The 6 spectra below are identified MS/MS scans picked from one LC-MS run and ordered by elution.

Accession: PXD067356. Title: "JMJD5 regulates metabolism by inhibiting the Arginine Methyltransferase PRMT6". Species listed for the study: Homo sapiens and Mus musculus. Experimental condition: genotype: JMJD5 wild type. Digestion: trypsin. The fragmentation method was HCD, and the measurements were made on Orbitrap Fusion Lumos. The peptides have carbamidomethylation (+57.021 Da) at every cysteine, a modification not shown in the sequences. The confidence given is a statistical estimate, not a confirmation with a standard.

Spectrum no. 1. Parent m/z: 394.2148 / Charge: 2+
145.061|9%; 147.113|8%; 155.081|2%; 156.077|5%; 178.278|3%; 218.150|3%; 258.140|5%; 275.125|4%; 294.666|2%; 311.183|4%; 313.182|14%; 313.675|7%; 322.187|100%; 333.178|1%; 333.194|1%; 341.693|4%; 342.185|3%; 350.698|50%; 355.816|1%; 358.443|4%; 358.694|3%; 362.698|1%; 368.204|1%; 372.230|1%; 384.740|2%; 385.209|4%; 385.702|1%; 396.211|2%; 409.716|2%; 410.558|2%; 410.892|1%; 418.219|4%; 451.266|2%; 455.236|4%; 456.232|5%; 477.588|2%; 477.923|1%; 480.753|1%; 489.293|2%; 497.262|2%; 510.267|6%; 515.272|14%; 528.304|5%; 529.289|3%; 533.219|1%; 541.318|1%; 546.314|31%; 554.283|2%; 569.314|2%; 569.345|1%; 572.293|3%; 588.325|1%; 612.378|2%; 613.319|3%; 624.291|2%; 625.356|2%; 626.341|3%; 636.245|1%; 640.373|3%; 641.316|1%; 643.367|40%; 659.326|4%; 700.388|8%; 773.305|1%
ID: SGPGRWK [0.99]
Molecular formula: C35H54N12O9
Precursor mass error: +1.7 ppm
Interpreted peaks:
145.061|9% = b2; 147.113|8% = y1; 155.081|2% = GP internal; 156.077|5% = none; 178.278|3% = none; 218.150|3% = none; 258.140|5% = none; 275.125|4% = none; 294.666|2% = none; 311.183|4% = PGR internal; 313.182|14% = none; 313.675|7% = y5-NH3^2+; 322.187|100% = y5^2+; 333.178|1% = none; 333.194|1% = y2; 341.693|4% = none; 342.185|3% = y6-NH3^2+; 350.698|50% = y6^2+; 355.816|1% = none; 358.443|4% = none; 358.694|3% = none; 362.698|1% = none; 368.204|1% = GPGR internal; 372.230|1% = none; 384.740|2% = none; 385.209|4% = precursor-H2O^2+; 385.702|1% = precursor-NH3^2+; 396.211|2% = none; 409.716|2% = none; 410.558|2% = none; 410.892|1% = none; 418.219|4% = none; 451.266|2% = none; 455.236|4% = b5; 456.232|5% = none; 477.588|2% = none; 477.923|1% = none; 480.753|1% = none; 489.293|2% = y3; 497.262|2% = PGRW internal; 510.267|6% = none; 515.272|14% = none; 528.304|5% = y4-H2O; 529.289|3% = y4-NH3; 533.219|1% = none; 541.318|1% = none; 546.314|31% = y4; 554.283|2% = none; 569.314|2% = none; 569.345|1% = none; 572.293|3% = none; 588.325|1% = none; 612.378|2% = none; 613.319|3% = a6; 624.291|2% = b6-NH3; 625.356|2% = none; 626.341|3% = y5-NH3; 636.245|1% = none; 640.373|3% = none; 641.316|1% = b6; 643.367|40% = y5; 659.326|4% = none; 700.388|8% = y6; 773.305|1% = none

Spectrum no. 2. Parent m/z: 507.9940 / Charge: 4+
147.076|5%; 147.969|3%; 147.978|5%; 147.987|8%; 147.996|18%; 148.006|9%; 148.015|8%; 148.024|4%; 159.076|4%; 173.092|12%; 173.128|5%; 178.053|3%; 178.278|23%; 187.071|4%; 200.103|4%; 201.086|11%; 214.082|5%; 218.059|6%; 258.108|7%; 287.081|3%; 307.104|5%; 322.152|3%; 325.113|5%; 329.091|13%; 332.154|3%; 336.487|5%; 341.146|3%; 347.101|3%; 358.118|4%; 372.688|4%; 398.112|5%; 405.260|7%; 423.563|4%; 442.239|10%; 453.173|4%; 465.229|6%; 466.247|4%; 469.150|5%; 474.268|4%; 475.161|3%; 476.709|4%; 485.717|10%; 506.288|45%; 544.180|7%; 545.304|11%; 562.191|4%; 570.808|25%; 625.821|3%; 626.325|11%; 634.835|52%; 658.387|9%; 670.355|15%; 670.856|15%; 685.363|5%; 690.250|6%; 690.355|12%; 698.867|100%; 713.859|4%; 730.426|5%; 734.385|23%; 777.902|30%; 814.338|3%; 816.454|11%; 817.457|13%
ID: GAEGCSAGAQEPPRASRAEK [0.90]
Molecular formula: C80H133N29O31S
Precursor mass error: +1.3 ppm
Interpreted peaks:
147.076|5% = none; 147.969|3% = none; 147.978|5% = none; 147.987|8% = none; 147.996|18% = none; 148.006|9% = none; 148.015|8% = none; 148.024|4% = none; 159.076|4% = SA internal; 173.092|12% = none; 173.128|5% = none; 178.053|3% = none; 178.278|23% = none; 187.071|4% = EG internal; 200.103|4% = AQ internal; 201.086|11% = none; 214.082|5% = none; 218.059|6% = GC internal; 258.108|7% = b3; 287.081|3% = none; 307.104|5% = none; 322.152|3% = none; 325.113|5% = none; 329.091|13% = EGC-H2O internal; 332.154|3% = none; 336.487|5% = none; 341.146|3% = none; 347.101|3% = EGC internal; 358.118|4% = none; 372.688|4% = none; 398.112|5% = none; 405.260|7% = none; 423.563|4% = y11^3+; 442.239|10% = none; 453.173|4% = none; 465.229|6% = none; 466.247|4% = y13^3+; 469.150|5% = none; 474.268|4% = none; 475.161|3% = b5; 476.709|4% = none; 485.717|10% = none; 506.288|45% = y9^2+; 544.180|7% = b6-H2O; 545.304|11% = none; 562.191|4% = b6; 570.808|25% = y10^2+; 625.821|3% = none; 626.325|11% = y11-NH3^2+; 634.835|52% = y11^2+; 658.387|9% = none; 670.355|15% = y12^2+; 670.856|15% = y12^2+ M+1; 685.363|5% = none; 690.250|6% = b8; 690.355|12% = y13-NH3^2+; 698.867|100% = y13^2+; 713.859|4% = none; 730.426|5% = none; 734.385|23% = y14^2+; 777.902|30% = y15^2+; 814.338|3% = none; 816.454|11% = none; 817.457|13% = y7
Probable co-eluting peptide: AESALAQQAK (2+), giving b2 201.09, y4 474.27, y5 545.30, y6 658.39, y8 816.45

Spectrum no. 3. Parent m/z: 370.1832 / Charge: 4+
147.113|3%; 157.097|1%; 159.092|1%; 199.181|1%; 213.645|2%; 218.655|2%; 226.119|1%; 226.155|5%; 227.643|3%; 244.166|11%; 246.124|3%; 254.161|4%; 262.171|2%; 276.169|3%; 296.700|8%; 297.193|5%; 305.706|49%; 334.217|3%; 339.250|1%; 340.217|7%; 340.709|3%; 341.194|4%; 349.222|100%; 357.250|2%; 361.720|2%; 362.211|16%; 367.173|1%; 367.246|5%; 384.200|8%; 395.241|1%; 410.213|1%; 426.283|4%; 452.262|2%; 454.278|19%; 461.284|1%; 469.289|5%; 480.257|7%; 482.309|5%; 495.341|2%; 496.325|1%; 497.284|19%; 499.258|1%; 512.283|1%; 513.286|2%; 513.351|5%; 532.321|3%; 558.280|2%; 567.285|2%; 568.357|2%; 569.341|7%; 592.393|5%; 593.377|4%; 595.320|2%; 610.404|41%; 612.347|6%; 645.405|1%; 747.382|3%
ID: ASWEEKPREMSK [0.90]
Molecular formula: C63H100N18O21S
Precursor mass error: +0.4 ppm
Interpreted peaks:
147.113|3% = y1; 157.097|1% = none; 159.092|1% = imm W; 199.181|1% = none; 213.645|2% = none; 218.655|2% = none; 226.119|1% = none; 226.155|5% = none; 227.643|3% = none; 244.166|11% = none; 246.124|3% = none; 254.161|4% = none; 262.171|2% = none; 276.169|3% = none; 296.700|8% = none; 297.193|5% = none; 305.706|49% = none; 334.217|3% = none; 339.250|1% = none; 340.217|7% = none; 340.709|3% = none; 341.194|4% = none; 349.222|100% = none; 357.250|2% = none; 361.720|2% = none; 362.211|16% = none; 367.173|1% = none; 367.246|5% = none; 384.200|8% = none; 395.241|1% = none; 410.213|1% = none; 426.283|4% = none; 452.262|2% = none; 454.278|19% = none; 461.284|1% = none; 469.289|5% = none; 480.257|7% = none; 482.309|5% = none; 495.341|2% = none; 496.325|1% = none; 497.284|19% = none; 499.258|1% = none; 512.283|1% = none; 513.286|2% = none; 513.351|5% = none; 532.321|3% = none; 558.280|2% = y9-H2O^2+; 567.285|2% = y9^2+; 568.357|2% = none; 569.341|7% = none; 592.393|5% = none; 593.377|4% = none; 595.320|2% = none; 610.404|41% = none; 612.347|6% = none; 645.405|1% = none; 747.382|3% = y6

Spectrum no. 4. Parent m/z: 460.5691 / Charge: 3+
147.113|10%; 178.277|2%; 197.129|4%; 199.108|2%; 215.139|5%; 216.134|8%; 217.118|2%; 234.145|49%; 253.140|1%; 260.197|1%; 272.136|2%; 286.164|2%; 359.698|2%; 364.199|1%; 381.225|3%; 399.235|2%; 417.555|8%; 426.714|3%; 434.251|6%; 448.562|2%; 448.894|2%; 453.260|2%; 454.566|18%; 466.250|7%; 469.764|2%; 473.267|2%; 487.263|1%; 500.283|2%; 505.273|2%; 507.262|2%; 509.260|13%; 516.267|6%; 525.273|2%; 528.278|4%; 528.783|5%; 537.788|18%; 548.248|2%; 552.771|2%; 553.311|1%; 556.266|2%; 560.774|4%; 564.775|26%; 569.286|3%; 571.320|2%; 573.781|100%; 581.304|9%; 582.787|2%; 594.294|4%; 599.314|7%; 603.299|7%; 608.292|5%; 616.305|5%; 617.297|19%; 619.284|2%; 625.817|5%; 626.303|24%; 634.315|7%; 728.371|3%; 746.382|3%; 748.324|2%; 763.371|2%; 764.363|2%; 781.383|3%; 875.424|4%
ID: ELREAFERDSK [0.99]
Molecular formula: C58H94N18O21
Precursor mass error: +1.0 ppm
Interpreted peaks:
147.113|10% = y1; 178.277|2% = none; 197.129|4% = none; 199.108|2% = none; 215.139|5% = a2; 216.134|8% = y2-H2O; 217.118|2% = y2-NH3; 234.145|49% = y2; 253.140|1% = y4^2+; 260.197|1% = none; 272.136|2% = RD internal; 286.164|2% = none; 359.698|2% = none; 364.199|1% = none; 381.225|3% = b3-H2O; 399.235|2% = b3; 417.555|8% = y10^3+; 426.714|3% = y7^2+; 434.251|6% = none; 448.562|2% = none; 448.894|2% = none; 453.260|2% = none; 454.566|18% = precursor-H2O^3+; 466.250|7% = none; 469.764|2% = none; 473.267|2% = none; 487.263|1% = y4-H2O; 500.283|2% = a4; 505.273|2% = y4; 507.262|2% = b8-H2O^2+; 509.260|13% = none; 516.267|6% = b8^2+; 525.273|2% = none; 528.278|4% = b4; 528.783|5% = none; 537.788|18% = none; 548.248|2% = FERD internal; 552.771|2% = none; 553.311|1% = none; 556.266|2% = none; 560.774|4% = y9-NH3^2+; 564.775|26% = b9-H2O^2+; 569.286|3% = y9^2+; 571.320|2% = a5; 573.781|100% = b9^2+; 581.304|9% = b5-H2O; 582.787|2% = none; 594.294|4% = none; 599.314|7% = b5; 603.299|7% = none; 608.292|5% = b10-H2O^2+; 616.305|5% = y5-H2O; 617.297|19% = b10^2+; 619.284|2% = none; 625.817|5% = none; 626.303|24% = none; 634.315|7% = y5; 728.371|3% = b6-H2O; 746.382|3% = b6; 748.324|2% = none; 763.371|2% = y6-H2O; 764.363|2% = y6-NH3; 781.383|3% = y6; 875.424|4% = b7

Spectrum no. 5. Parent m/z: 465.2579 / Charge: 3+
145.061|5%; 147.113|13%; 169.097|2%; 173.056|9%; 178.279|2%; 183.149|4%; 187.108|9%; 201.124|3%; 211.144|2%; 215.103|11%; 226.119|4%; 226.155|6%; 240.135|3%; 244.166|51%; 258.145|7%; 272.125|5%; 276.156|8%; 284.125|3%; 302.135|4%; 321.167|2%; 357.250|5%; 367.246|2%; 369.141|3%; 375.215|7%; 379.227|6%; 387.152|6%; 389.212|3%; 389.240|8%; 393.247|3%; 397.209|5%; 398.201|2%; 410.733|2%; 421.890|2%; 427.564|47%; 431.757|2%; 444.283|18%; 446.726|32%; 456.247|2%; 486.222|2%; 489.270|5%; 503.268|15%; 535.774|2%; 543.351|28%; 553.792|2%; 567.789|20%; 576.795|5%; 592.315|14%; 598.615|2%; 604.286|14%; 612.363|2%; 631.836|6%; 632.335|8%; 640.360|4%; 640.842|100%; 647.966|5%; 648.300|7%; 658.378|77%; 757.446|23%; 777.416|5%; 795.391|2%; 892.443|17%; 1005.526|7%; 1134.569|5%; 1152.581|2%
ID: IPIRSWHDIEK [0.99]
Molecular formula: C64H100N18O17
Precursor mass error: +0.3 ppm
Interpreted peaks:
145.061|5% = none; 147.113|13% = y1; 169.097|2% = none; 173.056|9% = none; 178.279|2% = none; 183.149|4% = a2; 187.108|9% = none; 201.124|3% = none; 211.144|2% = b2; 215.103|11% = none; 226.119|4% = none; 226.155|6% = none; 240.135|3% = none; 244.166|51% = none; 258.145|7% = y2-H2O; 272.125|5% = none; 276.156|8% = y2; 284.125|3% = none; 302.135|4% = none; 321.167|2% = y5^2+; 357.250|5% = none; 367.246|2% = PIR internal; 369.141|3% = none; 375.215|7% = none; 379.227|6% = none; 387.152|6% = none; 389.212|3% = none; 389.240|8% = y3; 393.247|3% = none; 397.209|5% = none; 398.201|2% = none; 410.733|2% = none; 421.890|2% = none; 427.564|47% = y10^3+; 431.757|2% = none; 444.283|18% = none; 446.726|32% = none; 456.247|2% = none; 486.222|2% = none; 489.270|5% = none; 503.268|15% = b8^2+; 535.774|2% = y8^2+; 543.351|28% = none; 553.792|2% = none; 567.789|20% = none; 576.795|5% = none; 592.315|14% = y9^2+; 598.615|2% = none; 604.286|14% = none; 612.363|2% = none; 631.836|6% = y10-H2O^2+; 632.335|8% = y10-NH3^2+; 640.360|4% = PIRSW internal; 640.842|100% = y10^2+; 647.966|5% = none; 648.300|7% = none; 658.378|77% = none; 757.446|23% = none; 777.416|5% = PIRSWH internal; 795.391|2% = none; 892.443|17% = none; 1005.526|7% = b8; 1134.569|5% = none; 1152.581|2% = none

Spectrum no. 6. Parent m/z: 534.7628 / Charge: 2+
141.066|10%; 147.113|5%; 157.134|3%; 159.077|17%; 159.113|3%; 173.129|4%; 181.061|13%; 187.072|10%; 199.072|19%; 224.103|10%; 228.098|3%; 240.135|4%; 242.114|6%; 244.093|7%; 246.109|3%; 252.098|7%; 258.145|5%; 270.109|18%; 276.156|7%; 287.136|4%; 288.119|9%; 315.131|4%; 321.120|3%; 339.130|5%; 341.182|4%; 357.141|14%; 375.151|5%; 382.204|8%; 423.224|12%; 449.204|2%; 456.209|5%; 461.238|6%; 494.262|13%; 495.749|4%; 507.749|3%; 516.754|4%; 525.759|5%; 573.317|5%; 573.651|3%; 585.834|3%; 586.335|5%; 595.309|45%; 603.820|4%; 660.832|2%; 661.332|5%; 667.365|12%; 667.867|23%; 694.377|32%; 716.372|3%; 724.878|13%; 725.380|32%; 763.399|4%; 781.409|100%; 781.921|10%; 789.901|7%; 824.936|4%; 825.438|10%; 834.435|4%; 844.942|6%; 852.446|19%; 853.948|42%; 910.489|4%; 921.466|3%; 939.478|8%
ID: [+42.0106]-SSASVTAFEK [0.99]
Molecular formula: C46H73N11O18
Precursor mass error: -2.3 ppm
Interpreted peaks:
141.066|10% = SA-H2O internal; 147.113|5% = y1; 157.134|3% = none; 159.077|17% = SA internal; 159.113|3% = none; 173.129|4% = none; 181.061|13% = none; 187.072|10% = none; 199.072|19% = b2-H2O; 224.103|10% = none; 228.098|3% = SAS-H2O internal; 240.135|4% = none; 242.114|6% = none; 244.093|7% = none; 246.109|3% = SAS internal; 252.098|7% = none; 258.145|5% = y2-H2O; 270.109|18% = b3-H2O; 276.156|7% = y2; 287.136|4% = none; 288.119|9% = b3; 315.131|4% = none; 321.120|3% = none; 339.130|5% = none; 341.182|4% = none; 357.141|14% = b4-H2O; 375.151|5% = b4; 382.204|8% = y7-H2O^2+; 423.224|12% = y3; 449.204|2% = TAFE internal; 456.209|5% = b5-H2O; 461.238|6% = y9-H2O^2+; 494.262|13% = y4; 495.749|4% = none; 507.749|3% = none; 516.754|4% = none; 525.759|5% = precursor-H2O^2+; 573.317|5% = none; 573.651|3% = none; 585.834|3% = none; 586.335|5% = none; 595.309|45% = y5; 603.820|4% = none; 660.832|2% = none; 661.332|5% = none; 667.365|12% = none; 667.867|23% = none; 694.377|32% = y6; 716.372|3% = none; 724.878|13% = none; 725.380|32% = none; 763.399|4% = y7-H2O; 781.409|100% = y7; 781.921|10% = none; 789.901|7% = none; 824.936|4% = none; 825.438|10% = none; 834.435|4% = y8-H2O; 844.942|6% = none; 852.446|19% = y8; 853.948|42% = none; 910.489|4% = none; 921.466|3% = y9-H2O; 939.478|8% = y9